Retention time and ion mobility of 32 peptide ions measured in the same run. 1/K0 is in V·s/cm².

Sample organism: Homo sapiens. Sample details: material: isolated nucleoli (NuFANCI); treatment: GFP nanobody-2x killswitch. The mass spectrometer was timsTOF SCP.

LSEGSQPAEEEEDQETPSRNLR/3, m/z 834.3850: 18.7 min, 1/K0 0.925
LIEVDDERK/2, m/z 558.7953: 16.6 min, 1/K0 0.898
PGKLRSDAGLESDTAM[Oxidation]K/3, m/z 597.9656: 14.2 min, 1/K0 0.818
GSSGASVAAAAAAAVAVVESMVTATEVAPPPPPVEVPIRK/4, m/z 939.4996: 64.6 min, 1/K0 1.150
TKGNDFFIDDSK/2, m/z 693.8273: 26.6 min, 1/K0 0.979
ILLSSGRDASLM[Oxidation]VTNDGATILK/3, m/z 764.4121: 40.3 min, 1/K0 1.036
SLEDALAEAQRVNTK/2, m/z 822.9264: 34.3 min, 1/K0 1.126
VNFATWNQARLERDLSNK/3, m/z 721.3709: 35.9 min, 1/K0 0.924
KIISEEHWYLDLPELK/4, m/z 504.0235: 45.8 min, 1/K0 0.798
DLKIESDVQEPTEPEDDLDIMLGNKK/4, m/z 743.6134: 44.2 min, 1/K0 0.925
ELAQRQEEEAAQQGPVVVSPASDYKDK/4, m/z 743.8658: 25.6 min, 1/K0 0.982
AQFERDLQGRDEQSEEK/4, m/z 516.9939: 15.6 min, 1/K0 0.803
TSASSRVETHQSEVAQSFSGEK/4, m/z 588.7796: 18.0 min, 1/K0 0.840
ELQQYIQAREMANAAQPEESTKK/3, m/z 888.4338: 29.3 min, 1/K0 1.083
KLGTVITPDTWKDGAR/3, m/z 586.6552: 29.2 min, 1/K0 0.867
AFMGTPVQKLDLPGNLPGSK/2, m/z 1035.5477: 43.0 min, 1/K0 1.233
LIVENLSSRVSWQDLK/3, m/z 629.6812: 42.9 min, 1/K0 0.889
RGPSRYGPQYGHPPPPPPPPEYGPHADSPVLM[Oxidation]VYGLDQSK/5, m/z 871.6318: 36.8 min, 1/K0 1.110
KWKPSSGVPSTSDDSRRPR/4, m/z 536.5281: 13.6 min, 1/K0 0.857
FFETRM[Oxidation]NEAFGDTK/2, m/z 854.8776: 25.9 min, 1/K0 1.088
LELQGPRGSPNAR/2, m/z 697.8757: 18.8 min, 1/K0 0.985
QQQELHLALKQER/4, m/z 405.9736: 21.6 min, 1/K0 0.718
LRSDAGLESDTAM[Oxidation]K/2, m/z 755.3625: 14.6 min, 1/K0 1.032
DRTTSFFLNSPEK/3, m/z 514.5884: 32.5 min, 1/K0 0.747
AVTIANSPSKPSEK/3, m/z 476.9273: 14.7 min, 1/K0 0.791
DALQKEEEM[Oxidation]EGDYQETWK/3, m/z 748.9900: 27.8 min, 1/K0 0.934
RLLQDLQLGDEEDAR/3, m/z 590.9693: 34.4 min, 1/K0 0.837
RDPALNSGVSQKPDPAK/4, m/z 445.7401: 14.4 min, 1/K0 0.778
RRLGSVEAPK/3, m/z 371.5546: 12.3 min, 1/K0 0.750
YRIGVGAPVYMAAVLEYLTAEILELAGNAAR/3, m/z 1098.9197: 66.1 min, 1/K0 1.136
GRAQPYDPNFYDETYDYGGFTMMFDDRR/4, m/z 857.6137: 49.3 min, 1/K0 1.023
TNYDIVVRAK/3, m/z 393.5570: 22.3 min, 1/K0 0.702